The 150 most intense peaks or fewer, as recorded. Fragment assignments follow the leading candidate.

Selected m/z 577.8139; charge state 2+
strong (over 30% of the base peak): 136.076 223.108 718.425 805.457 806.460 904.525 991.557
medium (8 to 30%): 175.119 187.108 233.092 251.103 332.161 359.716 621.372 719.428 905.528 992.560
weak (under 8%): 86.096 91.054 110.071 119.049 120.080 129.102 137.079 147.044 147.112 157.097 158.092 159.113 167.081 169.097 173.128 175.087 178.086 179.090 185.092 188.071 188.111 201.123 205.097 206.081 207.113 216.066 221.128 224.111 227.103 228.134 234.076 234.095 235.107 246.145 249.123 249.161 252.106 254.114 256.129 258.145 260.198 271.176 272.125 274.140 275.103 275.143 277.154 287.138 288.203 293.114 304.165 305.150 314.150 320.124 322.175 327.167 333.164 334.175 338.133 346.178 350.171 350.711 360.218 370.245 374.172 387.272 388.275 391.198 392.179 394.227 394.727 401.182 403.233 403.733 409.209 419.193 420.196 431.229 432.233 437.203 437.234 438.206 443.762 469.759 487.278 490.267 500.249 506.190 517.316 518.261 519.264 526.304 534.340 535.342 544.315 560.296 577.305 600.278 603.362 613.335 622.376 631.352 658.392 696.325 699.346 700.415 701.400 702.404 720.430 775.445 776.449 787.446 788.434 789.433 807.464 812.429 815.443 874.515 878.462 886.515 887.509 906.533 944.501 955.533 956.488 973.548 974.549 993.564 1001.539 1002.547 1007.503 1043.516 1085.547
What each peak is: 86.096 -> imm(L/I); 120.080 -> imm(F); 136.076 -> imm(Y); 137.079 -> imm(Y) 13C; 157.097 -> int. SP-CO; 158.092 -> y1-NH3; 159.113 -> int. SV-CO; 167.081 -> int. SP-H2O; 169.097 -> int. SV-H2O; 175.119 -> y1; 185.092 -> int. SP; 187.108 -> int. SV; 188.111 -> int. SV 13C; 207.113 -> int. SF-CO; 223.108 -> a2; 224.111 -> a2 13C; 233.092 -> b2-H2O; 234.095 -> b2-H2O 13C; 235.107 -> int. SF; 251.103 -> b2; 252.106 -> b2 13C; 254.114 -> int. SPS-H2O; 256.129 -> int. SVS-H2O; 271.176 -> y2-NH3; 272.125 -> int. SPS; 274.140 -> int. SVS; 275.143 -> int. SVS 13C; 288.203 -> y2; 322.175 -> a3; 332.161 -> b3-H2O; 333.164 -> b3-H2O 13C; 334.175 -> int. SFV; 350.171 -> b3; 350.711 -> y6-H2O 2+; 359.716 -> y6 2+; 360.218 -> y6 2+ 13C; 370.245 -> y3-NH3; 387.272 -> y3; 388.275 -> y3 13C; 394.227 -> y7-H2O 2+; 394.727 -> y7-H2O 2+ 13C; 403.233 -> y7 2+; 403.733 -> y7 2+ 13C; 409.209 -> a4; 419.193 -> b4-H2O; 420.196 -> b4-H2O 13C; 431.229 -> int. PSFV; 432.233 -> int. PSFV 13C; 437.203 -> b4; 438.206 -> b4 13C; 443.762 -> y8-H2O 2+; 487.278 -> y9-H2O 2+; 517.316 -> y4-NH3; 534.340 -> y4; 535.342 -> y4 13C; 544.315 -> int. PSFVL; 603.362 -> y5-H2O; 621.372 -> y5; 622.376 -> y5 13C; 700.415 -> y6-H2O; 701.400 -> y6-NH3; 702.404 -> y6-NH3 13C; 718.425 -> y6; 719.428 -> y6 13C; 720.430 -> y6 13C2; 787.446 -> y7-H2O; 788.434 -> y7-NH3; 789.433 -> y7-NH3 13C; 805.457 -> y7; 806.460 -> y7 13C; 807.464 -> y7 13C2; 886.515 -> y8-H2O; 904.525 -> y8; 905.528 -> y8 13C; 906.533 -> y8 13C2; 973.548 -> y9-H2O; 974.549 -> y9-H2O 13C; 991.557 -> y9; 992.560 -> y9 13C; 993.564 -> y9 13C2
Matches:
1. YSVSPSFVLR | 99%
Monoisotopic mass: 1153.6132 Da; Mass error: +0.1 ppm; Matched intensity: 91%; Backbone bonds with an ion: 9 of 9
Looks chimeric with: LSGSIVYFDR (2+, m/z 578.80): 201.123 -> b2; 258.145 -> b3; 600.278 -> y4; 699.346 -> y5; 812.429 -> y6; 956.488 -> y8; 1043.516 -> y9

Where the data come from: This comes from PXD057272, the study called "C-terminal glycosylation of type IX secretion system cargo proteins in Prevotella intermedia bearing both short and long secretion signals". Derived from Prevotella intermedia ATCC 25611 = DSM 20706. Enzymatic digestion was performed using trypsin. The measurements were made on Orbitrap Fusion Lumos.